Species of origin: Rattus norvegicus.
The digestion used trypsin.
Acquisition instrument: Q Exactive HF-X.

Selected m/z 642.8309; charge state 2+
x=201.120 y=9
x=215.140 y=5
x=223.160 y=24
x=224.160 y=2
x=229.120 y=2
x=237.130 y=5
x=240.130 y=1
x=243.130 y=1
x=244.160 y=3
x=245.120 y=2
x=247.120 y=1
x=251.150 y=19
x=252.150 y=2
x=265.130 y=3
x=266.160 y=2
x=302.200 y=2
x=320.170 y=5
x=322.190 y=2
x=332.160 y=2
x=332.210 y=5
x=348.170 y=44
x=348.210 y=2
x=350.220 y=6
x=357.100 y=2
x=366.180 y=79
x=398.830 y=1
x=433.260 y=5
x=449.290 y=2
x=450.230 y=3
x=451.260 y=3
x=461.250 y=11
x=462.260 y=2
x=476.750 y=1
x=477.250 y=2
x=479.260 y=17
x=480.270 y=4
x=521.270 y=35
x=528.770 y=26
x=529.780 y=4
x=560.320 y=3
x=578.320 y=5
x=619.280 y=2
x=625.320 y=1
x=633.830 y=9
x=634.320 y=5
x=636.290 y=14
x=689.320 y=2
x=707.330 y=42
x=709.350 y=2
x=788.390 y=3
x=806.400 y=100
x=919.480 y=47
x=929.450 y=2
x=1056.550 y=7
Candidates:
  EVHIVADATSSR (99%)
Mods: none
Mass error: +0.2 ppm
Share of listed intensity explained: 84%
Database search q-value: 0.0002
Measured neutral mass: 1283.647 Da
Stretches of unproven order: E1-V2, T9-R12
Ions assigned:
mz,ion
450.230,y4
521.270,y5
636.290,y6
707.330,y7
806.400,y8
919.480,y9
1056.550,y10
528.770,y10 2+
229.120,b2
366.180,b3
479.260,b4
578.320,b5
245.120,y2-NH3
332.160,y3-NH3
619.280,y6-NH3
689.320,y7-H2O
788.390,y8-H2O
348.170,b3-H2O
461.250,b4-H2O
560.320,b5-H2O
201.120,a2
633.830,precursor-H2O 2+
634.320,precursor-NH3 2+
251.150,int HI
350.220,int VHI